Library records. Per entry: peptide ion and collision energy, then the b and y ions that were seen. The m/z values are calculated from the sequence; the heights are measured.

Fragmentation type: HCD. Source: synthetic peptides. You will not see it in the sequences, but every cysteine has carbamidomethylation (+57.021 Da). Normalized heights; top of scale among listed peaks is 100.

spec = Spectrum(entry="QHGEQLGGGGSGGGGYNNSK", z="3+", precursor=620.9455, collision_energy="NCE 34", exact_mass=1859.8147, msms=[(147.113, 15, "y1"), (234.145, 19, "y2"), (266.125, 14, "b2"), (290.627, 4, "b5²⁺"), (313.151, 9, "y5²⁺"), (323.146, 4, "b3"), (341.661, 6, "y6²⁺"), (348.188, 25, "y3"), (370.172, 11, "y7²⁺"), (375.680, 8, "b7²⁺"), (398.683, 11, "y8²⁺"), (404.191, 4, "b8²⁺"), (427.194, 4, "y9²⁺"), (432.702, 14, "b9²⁺"), (452.189, 24, "b4"), (462.231, 47, "y4"), (580.247, 44, "b5"), (625.294, 30, "y5"), (682.315, 44, "y6"), (693.331, 33, "b6"), (739.337, 63, "y7"), (750.353, 18, "b7"), (796.358, 73, "y8"), (807.374, 12, "b8"), (853.380, 100, "y9"), (864.396, 11, "b9"), (921.417, 20, "b10"), (940.412, 20, "y10"), (997.433, 16, "y11"), (1054.455, 10, "y12"), (1111.476, 9, "y13"), (1168.498, 13, "y14")])

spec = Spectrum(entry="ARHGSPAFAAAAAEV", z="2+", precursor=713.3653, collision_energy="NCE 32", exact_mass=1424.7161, msms=[(118.086, 2, "y1"), (228.146, 2, "b2"), (247.129, 4, "y2"), (318.166, 2, "y3"), (339.178, 2, "b7²⁺"), (365.204, 1, "b3"), (389.203, 1, "y4"), (412.712, 20, "b8²⁺"), (422.226, 1, "b4"), (448.230, 66, "b9²⁺"), (483.749, 100, "b10²⁺"), (509.258, 6, "b5"), (519.267, 84, "b11²⁺"), (554.786, 40, "b12²⁺"), (590.305, 11, "b13²⁺"), (654.826, 5, "b14²⁺"), (677.348, 5, "b7"), (824.416, 6, "b8"), (895.453, 8, "b9"), (966.490, 10, "b10"), (1037.528, 11, "b11"), (1108.565, 11, "b12"), (1179.602, 9, "b13")])

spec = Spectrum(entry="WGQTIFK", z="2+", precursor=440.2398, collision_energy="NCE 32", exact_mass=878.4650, msms=[(147.113, 37, "y1"), (244.108, 7, "b2"), (294.181, 67, "y2"), (372.167, 3, "b3"), (407.265, 14, "y3"), (473.214, 1, "b4"), (508.313, 21, "y4"), (586.298, 1, "b5"), (636.372, 11, "y5"), (693.393, 100, "y6")])

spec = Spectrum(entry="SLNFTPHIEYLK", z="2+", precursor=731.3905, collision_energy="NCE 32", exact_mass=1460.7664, msms=[(147.113, 16, "y1"), (201.123, 32, "b2"), (260.197, 9, "y2"), (315.166, 31, "b3"), (401.727, 6, "y6²⁺"), (423.260, 8, "y3"), (450.253, 14, "y7²⁺"), (462.235, 8, "b4"), (500.777, 3, "y8²⁺"), (552.303, 15, "y4"), (563.282, 5, "b5"), (574.311, 2, "y9²⁺"), (631.332, 8, "y10²⁺"), (665.387, 13, "y5"), (797.394, 3, "b7"), (802.446, 16, "y6"), (899.499, 100, "y7"), (910.478, 2, "b8"), (1000.546, 27, "y8"), (1039.521, 4, "b9"), (1147.615, 15, "y9"), (1202.584, 5, "b10"), (1261.658, 17, "y10"), (1315.668, 2, "b11")])

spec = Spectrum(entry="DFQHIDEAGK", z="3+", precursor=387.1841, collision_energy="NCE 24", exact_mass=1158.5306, msms=[(138.089, 2, "y3²⁺"), (147.113, 24, "y1"), (204.134, 52, "y2"), (260.124, 6, "y5²⁺"), (263.103, 23, "b2"), (264.614, 2, "b4²⁺"), (275.171, 62, "y3"), (316.666, 6, "y6²⁺"), (321.156, 4, "b5²⁺"), (378.669, 3, "b6²⁺"), (385.196, 95, "y7²⁺"), (391.161, 3, "b3"), (404.214, 48, "y4"), (449.225, 48, "y8²⁺"), (519.241, 100, "y5"), (522.759, 40, "y9²⁺"), (528.220, 7, "b4"), (632.325, 83, "y6"), (641.304, 3, "b5"), (756.331, 6, "b6"), (769.384, 25, "y7"), (885.374, 4, "b7")])

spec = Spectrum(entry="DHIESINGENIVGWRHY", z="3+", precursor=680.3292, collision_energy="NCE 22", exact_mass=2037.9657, msms=[(182.081, 93, "y1"), (253.093, 100, "b2"), (319.140, 13, "y2"), (359.675, 10, "y5²⁺"), (366.177, 58, "b3"), (409.209, 21, "y6²⁺"), (495.220, 21, "b4"), (522.772, 25, "y8²⁺"), (555.247, 23, "b10²⁺"), (611.789, 57, "b11²⁺"), (661.320, 47, "y4"), (661.323, 47, "b12²⁺"), (718.342, 78, "y5"), (772.884, 46, "y13²⁺"), (817.410, 82, "y6"), (893.947, 99, "y15²⁺"), (929.453, 23, "b16²⁺"), (930.494, 22, "y7"), (1109.486, 33, "b10")])

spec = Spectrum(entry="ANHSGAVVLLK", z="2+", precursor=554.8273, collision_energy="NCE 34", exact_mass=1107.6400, msms=[(147.113, 88, "y1"), (186.087, 10, "b2"), (260.197, 73, "y2"), (319.156, 3, "b7²⁺"), (323.146, 48, "b3"), (368.690, 9, "b8²⁺"), (373.281, 36, "y3"), (410.178, 18, "b4"), (425.233, 4, "b9²⁺"), (462.287, 100, "y9²⁺"), (467.200, 7, "b5"), (472.349, 17, "y4"), (519.309, 17, "y10²⁺"), (538.237, 27, "b6"), (571.418, 5, "y5"), (637.305, 56, "b7"), (642.455, 5, "y6"), (699.476, 43, "y7"), (736.374, 75, "b8"), (786.508, 78, "y8"), (849.458, 38, "b9"), (923.567, 15, "y9"), (962.542, 6, "b10")])

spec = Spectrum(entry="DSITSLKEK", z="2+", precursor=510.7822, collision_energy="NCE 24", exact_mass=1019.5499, msms=[(147.113, 7, "y1"), (203.066, 16, "b2"), (276.155, 5, "y2"), (316.150, 9, "b3"), (353.211, 4, "y6²⁺"), (404.250, 6, "y3"), (409.753, 36, "y7²⁺"), (417.198, 11, "b4"), (453.269, 27, "y8²⁺"), (504.230, 1, "b5"), (517.334, 9, "y4"), (604.366, 33, "y5"), (617.314, 1, "b6"), (705.414, 100, "y6"), (745.409, 1, "b7"), (818.498, 18, "y7"), (874.452, 7, "b8")])

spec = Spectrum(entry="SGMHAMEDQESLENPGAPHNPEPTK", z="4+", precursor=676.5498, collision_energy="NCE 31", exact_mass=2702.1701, msms=[(145.061, 6, "b2"), (147.113, 26, "y1"), (248.160, 8, "y2"), (276.101, 3, "b3"), (345.213, 60, "y3"), (372.644, 7, "b7²⁺"), (382.196, 5, "y11³⁺"), (411.709, 5, "y7²⁺"), (413.160, 24, "b4"), (430.157, 25, "b8²⁺"), (460.235, 32, "y8²⁺"), (474.256, 2, "y4"), (484.197, 42, "b5"), (494.187, 7, "b9²⁺"), (495.754, 5, "y9²⁺"), (524.265, 14, "y10²⁺"), (558.708, 6, "b10²⁺"), (571.309, 38, "y5"), (572.791, 100, "y11²⁺"), (615.238, 29, "b6"), (629.812, 19, "y12²⁺"), (685.352, 28, "y6"), (694.334, 11, "y13²⁺"), (744.280, 32, "b7"), (750.876, 6, "y14²⁺"), (794.392, 13, "y15²⁺"), (822.410, 10, "y7"), (859.307, 35, "b8"), (919.463, 63, "y8"), (987.366, 18, "b9"), (990.500, 4, "y9"), (1047.522, 10, "y10"), (1116.408, 8, "b10"), (1144.575, 30, "y11"), (1203.441, 6, "b11")])

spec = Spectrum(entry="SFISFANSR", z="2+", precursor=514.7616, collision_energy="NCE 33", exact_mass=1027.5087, msms=[(175.119, 23, "y1"), (235.108, 39, "b2"), (262.151, 3, "y2"), (348.192, 5, "b3"), (376.194, 7, "y3"), (435.224, 4, "b4"), (447.231, 27, "y4"), (594.299, 47, "y5"), (681.331, 100, "y6"), (794.416, 40, "y7")])

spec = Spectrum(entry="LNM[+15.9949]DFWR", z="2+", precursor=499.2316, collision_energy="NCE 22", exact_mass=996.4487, msms=[(175.119, 18, "y1"), (228.134, 43, "b2"), (361.198, 27, "y2"), (375.170, 10, "b3"), (385.668, 27, "y5²⁺"), (442.690, 77, "y6²⁺"), (508.267, 20, "y3"), (623.294, 40, "y4"), (637.265, 2, "b5"), (770.329, 100, "y5"), (823.344, 3, "b6"), (884.372, 56, "y6")])